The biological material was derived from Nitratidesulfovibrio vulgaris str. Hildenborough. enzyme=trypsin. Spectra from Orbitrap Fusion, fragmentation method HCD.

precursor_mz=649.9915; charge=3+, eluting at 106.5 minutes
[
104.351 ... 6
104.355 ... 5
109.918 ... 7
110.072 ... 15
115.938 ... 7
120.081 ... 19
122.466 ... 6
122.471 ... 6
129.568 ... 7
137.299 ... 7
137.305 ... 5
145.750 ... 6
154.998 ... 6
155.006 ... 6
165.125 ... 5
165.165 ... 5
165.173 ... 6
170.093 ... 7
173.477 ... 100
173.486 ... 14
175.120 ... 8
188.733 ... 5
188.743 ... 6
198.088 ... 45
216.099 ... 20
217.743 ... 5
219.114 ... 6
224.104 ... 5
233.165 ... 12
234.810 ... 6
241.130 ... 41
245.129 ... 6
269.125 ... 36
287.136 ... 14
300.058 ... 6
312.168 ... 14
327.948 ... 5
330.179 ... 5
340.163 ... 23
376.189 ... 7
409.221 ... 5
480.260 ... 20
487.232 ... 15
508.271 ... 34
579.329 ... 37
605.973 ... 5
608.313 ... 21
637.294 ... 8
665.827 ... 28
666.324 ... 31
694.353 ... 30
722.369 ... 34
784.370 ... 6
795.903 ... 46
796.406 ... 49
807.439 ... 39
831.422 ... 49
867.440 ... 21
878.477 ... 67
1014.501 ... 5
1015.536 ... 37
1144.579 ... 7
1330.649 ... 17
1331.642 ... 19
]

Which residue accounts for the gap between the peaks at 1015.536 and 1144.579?
The separation is 129.043, consistent with glutamate (E) at residue mass 129.043.

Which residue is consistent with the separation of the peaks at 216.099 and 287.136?
The difference is 71.037, which corresponds to alanine (A), residue mass 71.037.

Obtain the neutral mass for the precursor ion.
Mass (neutral) 1946.953 Da, computed as (m/z − 1.00728) × 3.

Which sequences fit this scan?
GGTAAFIDAEHALDVAYAR
Certainty: 0.99

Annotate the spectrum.
immonium H at 110.072; immonium F at 120.081; y1 at 175.120; b3-H2O at 198.088; b3 at 216.099; internal AF at 219.114; b4-H2O at 269.125; b4 at 287.136; b5-H2O at 340.163; internal FID at 376.189; y3 at 409.221; y4 at 480.260; b6-H2O at 487.232; y9(2+) at 508.271; y5 at 579.329; y11(2+) at 608.313; y12(2+) at 665.827; y12(2+)+i at 666.324; y6 at 694.353; y13(2+) at 722.369; y14(2+) at 795.903; y14(2+)+i at 796.406; y7 at 807.439; y15(2+) at 831.422; y8 at 878.477; y9 at 1015.536; y10 at 1144.579; y12 at 1330.649; y12+i at 1331.642